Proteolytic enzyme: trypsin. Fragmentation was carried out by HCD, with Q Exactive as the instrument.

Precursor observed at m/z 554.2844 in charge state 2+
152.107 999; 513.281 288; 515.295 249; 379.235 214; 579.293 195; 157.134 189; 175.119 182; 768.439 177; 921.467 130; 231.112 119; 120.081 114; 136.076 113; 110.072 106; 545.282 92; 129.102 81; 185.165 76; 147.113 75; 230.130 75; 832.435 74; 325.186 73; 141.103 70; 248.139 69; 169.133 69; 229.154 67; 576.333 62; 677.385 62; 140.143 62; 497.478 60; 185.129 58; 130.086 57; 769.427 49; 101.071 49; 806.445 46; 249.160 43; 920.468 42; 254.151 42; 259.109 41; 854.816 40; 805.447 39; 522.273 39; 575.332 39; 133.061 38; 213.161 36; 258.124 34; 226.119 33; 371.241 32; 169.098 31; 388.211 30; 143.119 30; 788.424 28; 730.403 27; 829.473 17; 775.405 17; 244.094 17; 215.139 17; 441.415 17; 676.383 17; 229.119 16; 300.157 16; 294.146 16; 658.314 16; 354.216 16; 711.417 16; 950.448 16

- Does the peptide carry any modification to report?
  Yes, it has crotonylation on K4 and oxidation on M8.

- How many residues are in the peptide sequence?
  Its length is 9 residues.

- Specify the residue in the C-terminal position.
  That is arginine (R).

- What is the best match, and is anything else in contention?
  1. QFGK(+68.03)GSIM(+15.99)R (almost certain, 99%)

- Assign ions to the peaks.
  101.071 [a1], 120.081 [imm. F], 175.119 [y1], 248.139 [a2], 258.124 [b2-H2O], 259.109 [b2-NH3], 371.241 [y3-CH4SO], 388.211 [y6^2], 515.295 [y5-CH4SO], 522.273 [y4], 545.282 [precursor-H2O^2], 579.293 [y5], 711.417 [y6-CH4SO], 768.439 [y7-CH4SO], 832.435 [y7]

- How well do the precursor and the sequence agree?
  Against the calculated m/z of 554.2844, the error is 0.0 ppm.

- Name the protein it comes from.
  Protein RecA (recA, P0A7G8), residues 21 to 29.

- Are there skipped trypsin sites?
  No.

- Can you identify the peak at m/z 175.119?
  m/z 175.119 represents y1, namely the last residue (R), charge 1+.